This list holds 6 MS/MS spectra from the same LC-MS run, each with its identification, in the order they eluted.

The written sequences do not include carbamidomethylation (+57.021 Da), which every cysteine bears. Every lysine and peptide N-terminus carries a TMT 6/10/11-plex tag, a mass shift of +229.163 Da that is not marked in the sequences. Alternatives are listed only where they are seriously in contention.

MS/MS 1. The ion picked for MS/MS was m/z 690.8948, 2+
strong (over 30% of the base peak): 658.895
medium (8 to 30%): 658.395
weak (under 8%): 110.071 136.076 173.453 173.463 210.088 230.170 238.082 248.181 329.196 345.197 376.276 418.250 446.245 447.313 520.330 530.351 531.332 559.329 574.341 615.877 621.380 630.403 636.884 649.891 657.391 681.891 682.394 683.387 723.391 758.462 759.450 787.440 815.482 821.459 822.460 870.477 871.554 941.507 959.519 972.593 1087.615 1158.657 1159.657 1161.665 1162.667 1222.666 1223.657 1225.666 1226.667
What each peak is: y1 +K (376.276), y2 +A (447.313), y4 +EM(+15.99) (723.391), y5 +V (822.460), b1 +D (345.197), b2 +T (446.245), b3 +L (559.329), b4 +V (658.395), b5 +E (787.440), y3-CH4SO (530.351), y5-CH4SO (758.462), y7-CH4SO (972.593), b6-CH4SO (870.477), a2 (418.250), a3 (531.332), a4 (630.403), a5 (759.450), precursor-CH4SO²⁺ (658.895), precursor-H2O²⁺ (681.891), tag ion (230.170), precursor-H2O²⁺ isotope (682.394)
Sequences that fit:
#1 DTLVEM(+15.99)AK, near certain, 99%
Mass error: +1.0 ppm
Share of listed intensity explained: 69%
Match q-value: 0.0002
Stretches of unproven order: none

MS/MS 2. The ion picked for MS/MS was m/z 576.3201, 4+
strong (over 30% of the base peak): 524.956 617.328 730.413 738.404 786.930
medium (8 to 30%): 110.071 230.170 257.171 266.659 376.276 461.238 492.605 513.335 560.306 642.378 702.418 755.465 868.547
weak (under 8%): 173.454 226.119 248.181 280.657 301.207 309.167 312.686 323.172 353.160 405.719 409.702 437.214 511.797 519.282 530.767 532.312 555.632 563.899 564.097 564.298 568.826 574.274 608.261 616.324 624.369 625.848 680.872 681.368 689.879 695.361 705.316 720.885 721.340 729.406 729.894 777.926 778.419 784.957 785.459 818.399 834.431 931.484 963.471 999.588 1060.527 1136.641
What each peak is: y1 +K (376.276), y2 +H (513.335), y2²⁺ (257.171), y3 +E (642.378), y4 +L (755.465), y5 +L (868.547), y6 +M (999.588), y7 +H (1136.641), y7²⁺ (568.826), y8²⁺ +N (625.848), y9²⁺ +Q (689.879), y10²⁺ +P (738.404), y10³⁺ (492.605), y11²⁺ +P (786.930), y11³⁺ (524.956), b1 +A (301.207), b2 +C (461.238), b3 +V (560.306), b4 +G (617.328), b5 +L (730.413), y3-H2O (624.369), y3-H2O²⁺ (312.686), y9-H2O²⁺ (680.872), y9-NH3²⁺ (681.368), y10-NH3²⁺ (729.894), y11-H2O²⁺ (777.926), y11-NH3²⁺ (778.419), a3 (532.312), a5 (702.418), internal-PQ (226.119), internal-PPQ (323.172), internal-PPQN (437.214), internal-PPQNH (574.274), internal-PQNHM (608.261), internal-PPQNHM (705.316), internal-PQNHML (721.340), immonium H (110.071), tag ion (230.170)
Sequences that fit:
#1 ACVGLPPQNHMLLEHK, near certain, 99%
Mass error: +0.9 ppm
Share of listed intensity explained: 85%
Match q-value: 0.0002
Stretches of unproven order: none

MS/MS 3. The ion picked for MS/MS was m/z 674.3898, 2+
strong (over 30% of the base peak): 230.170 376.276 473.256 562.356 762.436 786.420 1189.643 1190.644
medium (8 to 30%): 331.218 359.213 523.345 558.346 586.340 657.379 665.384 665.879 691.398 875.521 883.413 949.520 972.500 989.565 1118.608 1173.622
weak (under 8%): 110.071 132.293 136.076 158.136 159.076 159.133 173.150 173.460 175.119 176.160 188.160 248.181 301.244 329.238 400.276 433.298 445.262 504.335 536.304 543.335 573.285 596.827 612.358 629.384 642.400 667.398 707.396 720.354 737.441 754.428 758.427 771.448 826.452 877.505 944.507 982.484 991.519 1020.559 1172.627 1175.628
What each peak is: y1 +K (376.276), y2 +W (562.356), y3 +E (691.398), y4 +A (762.436), y5 +I (875.521), y6 +N (989.565), b1 +E (359.213), b2 +N (473.256), b3 +I (586.340), b4 +A (657.379), b5 +E (786.420), b6 +W (972.500), a1 (331.218), a2 (445.262), a3 (558.346), a4 (629.384), a5 (758.427), a6 (944.507), precursor-H2O²⁺ (665.384), precursor-NH3²⁺ (665.879), tag ion (230.170)
Sequences that fit:
#1 ENIAEWK, near certain, 99%
Mass error: +3.7 ppm
Share of listed intensity explained: 60%
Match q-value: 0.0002
Stretches of unproven order: none

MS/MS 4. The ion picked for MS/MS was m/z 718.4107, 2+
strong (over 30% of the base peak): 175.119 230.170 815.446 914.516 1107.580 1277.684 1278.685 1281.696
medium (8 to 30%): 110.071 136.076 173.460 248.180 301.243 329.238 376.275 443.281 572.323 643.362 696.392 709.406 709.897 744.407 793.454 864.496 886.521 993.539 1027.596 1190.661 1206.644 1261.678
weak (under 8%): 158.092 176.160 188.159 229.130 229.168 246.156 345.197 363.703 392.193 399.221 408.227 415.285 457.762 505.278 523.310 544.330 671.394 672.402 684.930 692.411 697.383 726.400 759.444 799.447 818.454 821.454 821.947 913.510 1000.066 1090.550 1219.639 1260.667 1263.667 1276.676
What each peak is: y1 +R (175.119), y2 +A (246.156), y6 (692.411), y7 +T (793.454), y8 +A (864.496), y9 +E (993.539), y10 +N (1107.580), b1 +V (329.238), b2 +N (443.281), b3 +E (572.323), b4 +A (643.362), b5 +T (744.407), b6 +A (815.446), b7 +V (914.516), b8 +L (1027.596), b9 +Y (1190.661), y1-NH3 (158.092), y2-NH3 (229.130), y3-NH3 (392.193), y4-NH3 (505.278), y10-NH3 (1090.550), b5-H2O (726.400), a1 (301.243), a2 (415.285), a3 (544.330), a7 (886.521), precursor-H2O²⁺ (709.406), precursor-NH3²⁺ (709.897), immonium Y (136.076), tag ion (230.170)
Sequences that fit:
#1 VNEATAVLYAR, near certain, 99%
Mass error: +2.4 ppm
Share of listed intensity explained: 54%
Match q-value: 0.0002
Stretches of unproven order: none

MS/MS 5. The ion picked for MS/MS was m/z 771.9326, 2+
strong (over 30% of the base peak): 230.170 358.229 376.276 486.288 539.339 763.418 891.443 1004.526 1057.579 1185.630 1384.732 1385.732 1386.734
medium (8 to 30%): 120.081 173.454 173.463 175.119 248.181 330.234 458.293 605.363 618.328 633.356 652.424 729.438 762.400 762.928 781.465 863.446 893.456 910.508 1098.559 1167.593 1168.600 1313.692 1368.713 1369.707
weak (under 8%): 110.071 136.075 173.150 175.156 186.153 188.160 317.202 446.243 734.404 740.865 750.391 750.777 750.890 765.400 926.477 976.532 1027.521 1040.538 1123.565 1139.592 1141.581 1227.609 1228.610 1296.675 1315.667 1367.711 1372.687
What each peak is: y1 +K (376.276), y2 +Y (539.339), y3 +L (652.424), y4 +E (781.465), y5 +E (910.508), y6 +F (1057.579), y7 +Q (1185.630), b1 +Q (358.229), b2 +Q (486.288), b3 +F (633.356), b4 +E (762.400), b5 +E (891.443), b6 +L (1004.526), b7 +Y (1167.593), y7-NH3 (1168.600), a1 (330.234), a2 (458.293), a3 (605.363), a4 (734.404), a5 (863.446), a6 (976.532), a7 (1139.592), precursor-H2O²⁺ (762.928), precursor-NH3²⁺ (763.418), immonium F (120.081), immonium Y (136.075), tag ion (230.170)
Sequences that fit:
#1 QQFEELYK, near certain, 99%
Mass error: +0.7 ppm
Share of listed intensity explained: 61%
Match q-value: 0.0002
Stretches of unproven order: none
Further peaks fit a co-eluting peptide: SEATFQFTVER/2 at m/z 772.40, with y1 (175.119), b2 (446.243), b4 (618.328), b5 (765.400), b6 (893.456), y7 (926.477), y8 (1027.521), y9 (1098.559), b8 (1141.581), y10 (1227.609)

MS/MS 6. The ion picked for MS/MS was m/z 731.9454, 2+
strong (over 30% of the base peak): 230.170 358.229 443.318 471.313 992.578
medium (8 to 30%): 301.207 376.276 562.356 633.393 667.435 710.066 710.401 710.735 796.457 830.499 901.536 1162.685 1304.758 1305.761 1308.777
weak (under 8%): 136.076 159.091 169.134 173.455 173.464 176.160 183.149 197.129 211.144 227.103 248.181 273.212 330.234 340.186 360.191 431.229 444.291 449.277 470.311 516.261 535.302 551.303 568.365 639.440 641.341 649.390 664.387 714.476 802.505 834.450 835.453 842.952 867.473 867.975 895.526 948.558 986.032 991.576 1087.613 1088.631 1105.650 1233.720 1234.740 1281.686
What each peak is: y1 +K (376.276), y2 +W (562.356), y3 +A (633.393), y4 +Y (796.457), y5 +V (895.526), y6 +P (992.578), y8 +GI (1162.685), b1 +A (301.207), b2 +G (358.229), b3 +I (471.313), b4 +P (568.365), b5 +V (667.435), b6 +Y (830.499), b7 +A (901.536), b8 +W (1087.613), y7-NH3 (1088.631), a1 (273.212), a2 (330.234), a3 (443.318), a5 (639.440), a6 (802.505), internal-PV-CO (169.134), internal-IP-CO (183.149), internal-PV (197.129), internal-IP (211.144), internal-PVY (360.191), internal-PVYA (431.229), immonium Y (136.076), immonium W (159.091), tag ion (230.170)
Sequences that fit:
#1 AGIPVYAWK, near certain, 99%
Mass error: +0.9 ppm
Share of listed intensity explained: 72%
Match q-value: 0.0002
Stretches of unproven order: none

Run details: The sample is from Homo sapiens. Sperm proteins digested with trypsin; label-free LC-MS/MS proteomics and analysis of lysine modifications (trimethyl, butyryl, propionyl, malonyl). Recorded for this sample: material: sperm from semen; clinical group: normal. Proteolysis was carried out with trypsin. Data were collected with HCD fragmentation on Orbitrap Fusion.